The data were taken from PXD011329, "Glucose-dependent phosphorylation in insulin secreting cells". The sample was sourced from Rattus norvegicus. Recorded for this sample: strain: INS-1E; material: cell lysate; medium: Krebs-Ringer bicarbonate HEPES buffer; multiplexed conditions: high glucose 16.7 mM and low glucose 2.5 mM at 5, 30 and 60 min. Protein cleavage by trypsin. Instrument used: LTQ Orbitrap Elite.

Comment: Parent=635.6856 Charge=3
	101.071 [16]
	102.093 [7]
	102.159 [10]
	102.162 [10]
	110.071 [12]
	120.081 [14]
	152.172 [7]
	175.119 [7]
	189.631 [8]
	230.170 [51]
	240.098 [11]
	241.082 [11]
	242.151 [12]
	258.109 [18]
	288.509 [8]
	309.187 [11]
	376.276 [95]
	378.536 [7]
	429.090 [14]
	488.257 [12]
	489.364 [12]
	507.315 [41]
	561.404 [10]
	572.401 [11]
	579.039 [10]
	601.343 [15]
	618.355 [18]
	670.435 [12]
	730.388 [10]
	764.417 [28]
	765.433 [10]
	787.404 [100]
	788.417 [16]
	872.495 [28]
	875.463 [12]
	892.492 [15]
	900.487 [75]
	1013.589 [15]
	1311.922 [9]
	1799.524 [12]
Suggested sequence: (tmt)-EELEGLIQEQMK(tmt)
ID confidence: 0.99
Mods: a TMT 6/10/11-plex tag on the N-terminus and a TMT 6/10/11-plex tag on K12; Molecular formula: C77[13C]8H143N17[15N]2O27S; Theoretical neutral mass: 1904.0331 Da; Precursor error: +1.0 ppm; Cleavages seen: 9 of 11; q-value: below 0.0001; Protein match: Beta-adducin (Add2, Q05764); Location: 65-76; Species: Rattus norvegicus; Measured neutral mass: 1904.035 Da; Residues whose order the peaks leave open: E1-E2, E9-Q10
Fragment annotation: 101.071 is imm Q; 230.170 is whole tag; 240.098 is int(QE-H2O); 242.151 is int(IQ); 258.109 is int(QE); 376.276 is y_1+; 488.257 is b_2+; 507.315 is y_2+; 601.343 is b_3+; 618.355 is y_3-NH3+; 730.388 is b_4+; 764.417 is y_4+; 787.404 is b_5+; 872.495 is a_6+; 875.463 is y_5-NH3+; 892.492 is y_5+; 900.487 is b_6+; 1013.589 is b_7+